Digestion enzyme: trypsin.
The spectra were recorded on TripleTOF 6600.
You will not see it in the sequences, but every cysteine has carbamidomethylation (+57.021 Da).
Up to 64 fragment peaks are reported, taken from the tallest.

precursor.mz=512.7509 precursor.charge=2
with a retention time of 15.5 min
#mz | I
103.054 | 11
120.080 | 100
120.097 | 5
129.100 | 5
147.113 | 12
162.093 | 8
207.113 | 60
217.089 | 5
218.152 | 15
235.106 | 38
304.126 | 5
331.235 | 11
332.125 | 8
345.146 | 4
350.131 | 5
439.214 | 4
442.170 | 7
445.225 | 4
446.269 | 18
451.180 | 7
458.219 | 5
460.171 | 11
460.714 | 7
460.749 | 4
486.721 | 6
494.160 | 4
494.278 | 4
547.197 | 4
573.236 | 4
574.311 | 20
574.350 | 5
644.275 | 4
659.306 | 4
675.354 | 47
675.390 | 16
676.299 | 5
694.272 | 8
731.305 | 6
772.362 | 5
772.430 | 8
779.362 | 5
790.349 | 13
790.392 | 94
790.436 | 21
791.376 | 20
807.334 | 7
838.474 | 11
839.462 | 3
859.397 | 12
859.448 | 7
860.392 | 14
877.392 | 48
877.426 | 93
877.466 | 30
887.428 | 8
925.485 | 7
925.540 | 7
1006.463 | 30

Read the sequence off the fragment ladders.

The neutral mass is 1023.487 Da for the 2+ precursor at m/z 512.7509.

Take water plus a proton (19.018) as the start and read the y series from the C-terminus:
y1 147.113: +128.095 = K
y2 218.152: +71.039 = A
y3 331.235: +113.083 = L/I
y4 446.269: +115.034 = D
y5 574.311: +128.042 = Q
y6 675.354: +101.043 = T
y7 790.392: +115.038 = D
y8 877.426: +87.034 = S
What remains between the final y ion and the whole peptide (MH+)? 147.07 = F

Take a proton (1.007) as the start and read the b series from the N-terminus:
b2 235.106: +234.099 = tentatively A + Y, or F + S, or H + P, order unknown
b3 350.131: +115.025 = D
b4 451.180: +101.049 = T
b6 694.272: +243.092 = tentatively D + Q, or E + N, or G + W, order unknown
Delta (MH+ - H2O - last b): 312.21 = a mass that would fit R + R

The peptide that matches is FSDTQDIAK, with a calculated mass of 1023.487 Da. These steps cannot tell L from I.

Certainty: 0.99
Peak assignments: y1 147.113; y2 218.152; y3 331.235; y4 446.269; y5 574.311; y6 675.354; y7 790.392; y8 877.426; y8^2+ 439.214; b2 235.106; b3 350.131; b4 451.180; b6 694.272; b3-18 332.125; b8-18 860.392; a2 207.113; immonium F 120.080